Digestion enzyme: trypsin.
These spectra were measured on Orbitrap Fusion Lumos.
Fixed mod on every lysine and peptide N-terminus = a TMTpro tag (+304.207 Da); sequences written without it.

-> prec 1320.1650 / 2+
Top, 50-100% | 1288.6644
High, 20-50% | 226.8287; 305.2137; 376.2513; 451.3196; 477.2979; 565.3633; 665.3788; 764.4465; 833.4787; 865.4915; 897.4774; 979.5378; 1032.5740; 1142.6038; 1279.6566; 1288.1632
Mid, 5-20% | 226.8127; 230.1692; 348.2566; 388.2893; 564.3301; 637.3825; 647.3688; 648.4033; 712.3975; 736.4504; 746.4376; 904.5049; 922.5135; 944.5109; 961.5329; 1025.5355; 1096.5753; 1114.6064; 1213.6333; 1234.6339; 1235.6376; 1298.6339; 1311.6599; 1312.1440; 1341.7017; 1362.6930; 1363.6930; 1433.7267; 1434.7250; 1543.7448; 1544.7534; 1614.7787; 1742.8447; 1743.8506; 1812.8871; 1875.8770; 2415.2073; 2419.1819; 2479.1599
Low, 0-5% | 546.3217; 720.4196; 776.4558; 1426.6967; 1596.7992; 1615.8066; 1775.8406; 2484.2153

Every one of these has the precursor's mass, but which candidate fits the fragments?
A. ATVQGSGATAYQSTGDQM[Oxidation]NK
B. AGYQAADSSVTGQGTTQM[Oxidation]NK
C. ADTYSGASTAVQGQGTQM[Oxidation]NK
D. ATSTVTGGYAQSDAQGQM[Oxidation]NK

D, sequence ATSTVTGGYAQSDAQGQM[Oxidation]NK. In terms of matched b and y ions, the counts are 5 for A, 4 for B, 5 for C and 23 for D.

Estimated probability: 0.99
What each peak is: 305.2137 is cleaved tag, 348.2566 is a1, 376.2513 is b1, 451.3196 is y1, 477.2979 is b2, 546.3217 is b3-H2O, 564.3301 is b3, 565.3633 is y2, 637.3825 is a4, 647.3688 is b4-H2O, 648.4033 is y3-CH4SO, 665.3788 is b4, 712.3975 is y3, 736.4504 is a5, 746.4376 is b5-H2O, 764.4465 is b5, 776.4558 is y4-CH4SO, 833.4787 is y5-CH4SO, 865.4915 is b6, 897.4774 is y5, 904.5049 is b7-H2O, 922.5135 is b7, 961.5329 is b8-H2O, 979.5378 is b8, 1025.5355 is y6, 1032.5740 is y7-CH4SO, 1096.5753 is y7, 1114.6064 is a9, 1142.6038 is b9, 1213.6333 is b10, 1234.6339 is y9-CH4SO, 1235.6376 is y9-CH4SO isotope, 1288.1632 is p-CH4SO++, 1298.6339 is y9, 1311.6599 is p-NH3++, 1341.7017 is b11, 1362.6930 is y10-CH4SO, 1363.6930 is y10-CH4SO isotope, 1426.6967 is y10, 1433.7267 is y11-CH4SO, 1434.7250 is y11-CH4SO isotope, 1543.7448 is b13, 1544.7534 is b13 isotope, 1596.7992 is b14-H2O, 1614.7787 is b14, 1742.8447 is b15, 1743.8506 is b15 isotope, 1875.8770 is y15